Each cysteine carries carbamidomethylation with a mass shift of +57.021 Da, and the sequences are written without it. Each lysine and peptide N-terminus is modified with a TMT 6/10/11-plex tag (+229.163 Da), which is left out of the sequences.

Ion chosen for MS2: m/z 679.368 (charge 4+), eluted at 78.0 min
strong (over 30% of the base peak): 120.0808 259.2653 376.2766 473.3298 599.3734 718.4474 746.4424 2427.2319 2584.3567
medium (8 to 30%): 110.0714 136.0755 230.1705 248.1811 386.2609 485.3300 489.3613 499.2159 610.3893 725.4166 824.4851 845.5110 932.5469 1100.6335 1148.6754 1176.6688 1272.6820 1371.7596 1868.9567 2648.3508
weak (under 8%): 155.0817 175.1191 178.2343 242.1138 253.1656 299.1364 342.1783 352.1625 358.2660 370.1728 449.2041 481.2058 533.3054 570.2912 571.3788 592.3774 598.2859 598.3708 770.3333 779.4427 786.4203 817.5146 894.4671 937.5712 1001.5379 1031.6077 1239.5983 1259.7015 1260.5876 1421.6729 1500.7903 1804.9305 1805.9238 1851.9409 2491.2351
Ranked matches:
1) GVVNFVPGSGAEVGDYLVDHPK (prob. 0.99)
Protein: 1-pyrroline-5-carboxylate dehydrogenase 2 (putC, P94391) | Species: Bacillus subtilis
Explained peaks: y1 +K = 376.2766, y2 +P = 473.3298, y3 +H = 610.3893, y4 +D = 725.4166, y5 +V = 824.4851, y6 +L = 937.5712, y7 +Y = 1100.6335, y9 +GD = 1272.6820, y10 +V = 1371.7596, y11 +E = 1500.7903, y12 2+ +A = 786.4203, b2 +GV = 386.2609, b3 +V = 485.3300, b4 +N = 599.3734, b5 +F = 746.4424, b6 +V = 845.5110, y3-H2O = 592.3774, y16-H2O = 1851.9409, a2 = 358.2660, a4 = 571.3788, a5 = 718.4474, a6 = 817.5146, int. PG = 155.0817, int. PGS = 242.1138, int. PGSG = 299.1364, int. VDH = 352.1625, int. PGSGA = 370.1728, int. GDYL = 449.2041, int. PGSGAE = 499.2159, imm(H) = 110.0714, imm(F) = 120.0808, imm(Y) = 136.0755, whole tag = 230.1705

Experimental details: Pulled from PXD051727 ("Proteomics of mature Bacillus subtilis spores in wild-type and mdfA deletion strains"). Derived from Bacillus subtilis PY79. Recorded for this sample: strain: PY79; material: mature spores; extract: high pH reversed-phase peptide fraction; fraction: 4. enzyme=trypsin. Instrument for these spectra: Orbitrap Fusion.